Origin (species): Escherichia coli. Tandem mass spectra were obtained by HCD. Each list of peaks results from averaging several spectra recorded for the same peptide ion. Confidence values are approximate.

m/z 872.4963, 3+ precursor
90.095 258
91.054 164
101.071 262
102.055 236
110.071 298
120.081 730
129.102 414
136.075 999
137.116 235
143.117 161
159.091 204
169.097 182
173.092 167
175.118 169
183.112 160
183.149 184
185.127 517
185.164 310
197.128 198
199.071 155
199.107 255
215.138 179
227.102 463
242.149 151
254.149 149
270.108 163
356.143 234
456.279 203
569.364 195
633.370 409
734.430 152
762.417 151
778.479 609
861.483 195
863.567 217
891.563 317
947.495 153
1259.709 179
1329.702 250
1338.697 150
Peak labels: 185.127 -> y1 +R[Label:13C(6)15N(4)]; 456.279 -> y4 +ASL; 569.364 -> y5 +L; 1338.697 -> y12; 778.479 -> b8; 891.563 -> b9 +I; 863.567 -> a9; 101.071 -> immonium Q; 102.055 -> immonium E
ID: R[Label:13C(6)15N(4)]AVITGLGIVSSIGNNQQEVLASLR[Label:13C(6)15N(4)] (0.90)
Monoisotopic mass: 2614.4669 Da
Matched intensity: 25%
Bonds covered: 6 of 24
Order not shown by the fragments: R1-G8, V10-I13, G14-V20, A22-L24